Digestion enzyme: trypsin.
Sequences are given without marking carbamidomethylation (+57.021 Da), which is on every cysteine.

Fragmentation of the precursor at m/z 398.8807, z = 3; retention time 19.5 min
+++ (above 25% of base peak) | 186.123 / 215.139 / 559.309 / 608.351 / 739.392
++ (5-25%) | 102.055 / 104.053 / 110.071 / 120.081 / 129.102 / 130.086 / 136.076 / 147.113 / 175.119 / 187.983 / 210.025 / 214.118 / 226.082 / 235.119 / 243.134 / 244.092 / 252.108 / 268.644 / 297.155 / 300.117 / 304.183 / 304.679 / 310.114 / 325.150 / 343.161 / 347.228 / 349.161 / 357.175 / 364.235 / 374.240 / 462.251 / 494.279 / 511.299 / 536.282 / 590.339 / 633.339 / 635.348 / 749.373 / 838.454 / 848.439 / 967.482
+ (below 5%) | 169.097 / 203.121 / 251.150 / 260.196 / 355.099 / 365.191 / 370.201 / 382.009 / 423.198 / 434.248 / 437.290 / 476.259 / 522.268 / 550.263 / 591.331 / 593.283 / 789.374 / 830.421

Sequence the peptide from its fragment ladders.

For the precursor at m/z 398.8807 in charge state 3+, the neutral mass is 1193.620 Da.

y series, read from the C-terminus, beginning at water plus a proton (19.018):
y1 147.113: +128.095 = K
y2 260.196: +113.083 = L/I
y3 374.240: +114.044 = N
y4 511.299: +137.059 = H
y5 608.351: +97.052 = P
y6 739.392: +131.041 = M
y7 838.454: +99.062 = V
MH+ exceeds the last y ion by 356.17, corresponding to a gap that this step does not resolve

Series: b; read from: N-terminus; start: a proton (1.007):
b2 243.134: +242.127 = maybe E + L/I, or K + N; order not shown
b3 357.175: +114.041 = N

These steps get as far as [gap 242.127]NVMPHNLK, leaving the gaps open. Mass does not tell L from I, so L stands for either.

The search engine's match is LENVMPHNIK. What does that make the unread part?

242.127 = LE (calculated 242.127)
Calculated mass 1193.623 Da; observed 1193.620 Da.

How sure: 0.99
Peak annotations:
* 102.055 = imm(E)
* 104.053 = imm(M)
* 110.071 = imm(H)
* 129.102 = y1-H2O+
* 130.086 = y1-NH3+
* 147.113 = y1+
* 215.139 = a2+
* 243.134 = b2+
* 260.196 = y2+
* 304.679 = y5++
* 325.150 = internal ENV-H2O
* 343.161 = internal ENV
* 349.161 = internal PHN
* 357.175 = b3+
* 365.191 = internal HNI
* 370.201 = y6++
* 374.240 = y3+
* 511.299 = y4+
* 591.331 = y5-NH3+
* 608.351 = y5+
* 739.392 = y6+
* 838.454 = y7+